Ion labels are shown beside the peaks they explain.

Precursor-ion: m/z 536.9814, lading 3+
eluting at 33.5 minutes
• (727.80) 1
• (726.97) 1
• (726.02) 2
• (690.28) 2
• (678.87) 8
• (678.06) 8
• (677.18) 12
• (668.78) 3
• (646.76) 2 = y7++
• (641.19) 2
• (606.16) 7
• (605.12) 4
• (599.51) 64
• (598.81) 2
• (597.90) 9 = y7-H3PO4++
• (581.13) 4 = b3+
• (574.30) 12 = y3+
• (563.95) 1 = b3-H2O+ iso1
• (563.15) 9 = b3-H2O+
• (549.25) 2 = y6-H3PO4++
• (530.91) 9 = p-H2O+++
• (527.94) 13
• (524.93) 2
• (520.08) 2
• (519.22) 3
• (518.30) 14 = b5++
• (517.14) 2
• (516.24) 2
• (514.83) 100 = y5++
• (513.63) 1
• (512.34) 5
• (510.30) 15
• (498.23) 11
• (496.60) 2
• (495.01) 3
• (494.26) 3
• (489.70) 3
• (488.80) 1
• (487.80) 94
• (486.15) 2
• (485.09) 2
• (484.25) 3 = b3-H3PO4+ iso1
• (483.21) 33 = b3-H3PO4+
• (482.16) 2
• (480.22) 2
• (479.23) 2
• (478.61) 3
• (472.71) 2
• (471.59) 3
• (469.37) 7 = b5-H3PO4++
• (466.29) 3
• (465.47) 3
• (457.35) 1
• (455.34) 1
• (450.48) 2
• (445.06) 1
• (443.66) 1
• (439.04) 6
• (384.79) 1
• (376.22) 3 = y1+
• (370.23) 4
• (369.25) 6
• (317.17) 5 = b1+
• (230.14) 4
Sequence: (tmt)-SPS(ph)PK(tmt)PTK(tmt), very likely; (tmt)-S(ph)PSPK(tmt)PTK(tmt), long shot
Theoretical neutral mass: 1607.9256 Da; Share of listed intensity explained: 39%; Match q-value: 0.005; Protein match: RNA-binding protein with serine-rich domain 1 (RNPS1, Q15287); Residues: 155-162; Taxon: Homo sapiens; Order not fixed by the main ion series: P2-S3, P4-K5, P6-T7

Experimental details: Material from Homo sapiens was analysed. The digestion used trypsin. The spectra come from Orbitrap Fusion Lumos, and fragmentation was by CID. MS2 resolution: low (0.5 m/z tolerance).